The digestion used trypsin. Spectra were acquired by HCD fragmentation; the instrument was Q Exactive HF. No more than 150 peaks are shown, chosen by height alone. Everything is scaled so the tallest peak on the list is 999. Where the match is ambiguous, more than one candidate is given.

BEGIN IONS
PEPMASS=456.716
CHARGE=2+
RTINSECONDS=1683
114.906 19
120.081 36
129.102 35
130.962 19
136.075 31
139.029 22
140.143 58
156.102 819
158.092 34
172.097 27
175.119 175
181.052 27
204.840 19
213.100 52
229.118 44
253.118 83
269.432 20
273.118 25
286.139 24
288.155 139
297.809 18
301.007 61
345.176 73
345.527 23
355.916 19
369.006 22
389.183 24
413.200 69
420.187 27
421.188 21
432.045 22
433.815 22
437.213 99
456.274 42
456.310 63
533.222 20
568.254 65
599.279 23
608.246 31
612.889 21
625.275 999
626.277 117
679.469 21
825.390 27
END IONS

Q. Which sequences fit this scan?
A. SK[Lactyl]GMFDR
Confidence: 90%
Not ruled out: none close

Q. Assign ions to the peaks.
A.
F immonium 120.081
y1-NH3 158.092
y1 175.119
y2-NH3 273.118
b2 288.155
b3 345.176
int K[Lactyl]GM 389.183
y6 2+ 413.200
y3-NH3 420.187
y3 437.213
y4 568.254
y5-NH3 608.246
y5 625.275
y5 isotope 626.277
y6 825.390

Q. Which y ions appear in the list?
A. y1, y3, y4, y5 and y6.

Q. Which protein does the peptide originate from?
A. Myosin heavy chain, muscle isoform X5 (LOC113201709, A0A9C6XQK9, Frankliniella occidentalis), residues 430 to 436; it is shared, with other genes numbering 1.